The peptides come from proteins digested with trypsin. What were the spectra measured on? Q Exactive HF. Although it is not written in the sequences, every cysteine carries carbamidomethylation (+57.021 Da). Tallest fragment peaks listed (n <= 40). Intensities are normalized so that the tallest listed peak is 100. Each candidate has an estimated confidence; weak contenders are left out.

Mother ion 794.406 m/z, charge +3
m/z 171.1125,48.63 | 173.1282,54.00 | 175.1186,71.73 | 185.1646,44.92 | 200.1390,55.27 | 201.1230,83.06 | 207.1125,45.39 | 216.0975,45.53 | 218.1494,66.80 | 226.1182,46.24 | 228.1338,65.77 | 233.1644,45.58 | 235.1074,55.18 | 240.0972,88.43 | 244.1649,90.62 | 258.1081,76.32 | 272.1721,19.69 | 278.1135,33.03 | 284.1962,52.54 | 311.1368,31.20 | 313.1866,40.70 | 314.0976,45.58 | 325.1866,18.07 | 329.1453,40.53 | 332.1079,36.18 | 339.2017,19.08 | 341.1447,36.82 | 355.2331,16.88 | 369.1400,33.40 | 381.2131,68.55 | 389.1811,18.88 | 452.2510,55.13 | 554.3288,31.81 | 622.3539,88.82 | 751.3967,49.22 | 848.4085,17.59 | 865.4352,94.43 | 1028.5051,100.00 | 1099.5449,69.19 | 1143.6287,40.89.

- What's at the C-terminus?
  Lysine, symbol K.

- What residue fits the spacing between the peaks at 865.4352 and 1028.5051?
  The separation is 163.0699, consistent with tyrosine (Y) at residue mass 163.0633.

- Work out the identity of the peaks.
  y2 at 218.15; y3 at 381.21; y4 at 452.25; y6 at 622.35; y7 at 751.40; y8 at 865.44; y9 at 1028.51; y10 at 1099.54; b2 at 171.11; b3 at 284.20; b4 at 355.23; b6 at 554.33; y2-H2O at 200.14; y2-NH3 at 201.12; y8-NH3 at 848.41; int. AY-CO at 207.11; int. QS at 216.10; int. AY at 235.11; int. EQ-H2O at 240.10; int. EQ at 258.11; int. YN at 278.11; int. QEA-H2O at 311.14; int. GIAA at 313.19; int. QEA at 329.15

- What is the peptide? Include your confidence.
  1) LGIAAQSVGVEQEAYNEGLAYAK (prob. 99%)

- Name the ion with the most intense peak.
  The identity of the m/z 1028.5051 peak is y9: the last 9 residues (YNEGLAYAK), charge 1+.

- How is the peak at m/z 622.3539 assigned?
  The signal at m/z 622.3539 is annotated y6: the last 6 residues (GLAYAK), charge 1+.

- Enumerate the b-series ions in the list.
  b2, b3, b4 and b6.

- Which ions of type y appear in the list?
  y2, y3, y4, y6, y7, y8, y9 and y10.